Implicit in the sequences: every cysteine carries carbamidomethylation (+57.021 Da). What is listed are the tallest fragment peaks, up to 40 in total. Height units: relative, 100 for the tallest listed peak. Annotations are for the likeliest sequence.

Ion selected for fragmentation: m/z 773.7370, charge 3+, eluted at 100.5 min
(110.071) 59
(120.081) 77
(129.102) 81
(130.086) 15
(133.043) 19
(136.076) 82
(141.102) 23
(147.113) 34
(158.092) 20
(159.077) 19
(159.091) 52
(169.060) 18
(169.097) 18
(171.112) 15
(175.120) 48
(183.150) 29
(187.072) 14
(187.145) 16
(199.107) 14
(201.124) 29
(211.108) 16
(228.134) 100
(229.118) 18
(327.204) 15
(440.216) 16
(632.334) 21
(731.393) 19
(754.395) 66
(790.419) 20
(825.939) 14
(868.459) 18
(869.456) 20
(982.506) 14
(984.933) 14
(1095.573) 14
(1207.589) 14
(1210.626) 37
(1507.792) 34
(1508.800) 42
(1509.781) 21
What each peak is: 175.120: y_1 | 632.334: y_5 | 731.393: y_6 | 868.459: y_7 | 982.506: y_8 | 1095.573: y_9 | 1210.626: y_10 | 1507.792: y_13 | 754.395: y_13^2 | 228.134: b_2 | 327.204: b_3 | 158.092: y_1-NH3 | 211.108: b_2-NH3 | 1207.589: b_12-NH3 | 141.102: internal-AP-CO | 159.077: internal-DA-CO | 169.097: internal-AP | 171.112: internal-PT-CO | 187.072: internal-DA | 199.107: internal-PT | 201.124: internal-TV | 229.118: internal-VE | 110.071: imm(H) | 869.456: y_7 isotope | 1508.800: y_13 isotope
Top candidate: LNVEVDAAPTVDLNHVLNETR
ID confidence: firm, 99%
PTMs: none | Explained intensity: 58% | Observed mass: 2318.189 Da

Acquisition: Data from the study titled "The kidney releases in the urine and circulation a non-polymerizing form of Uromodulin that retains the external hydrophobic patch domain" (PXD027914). Material from Homo sapiens was analysed. Conditions of this sample: material: urine; method: Orbitrap Exploris 480, FAIMS 3 compensation voltages, 180 min gradient. Peptides were generated by digestion with trypsin. Fragmentation used: HCD.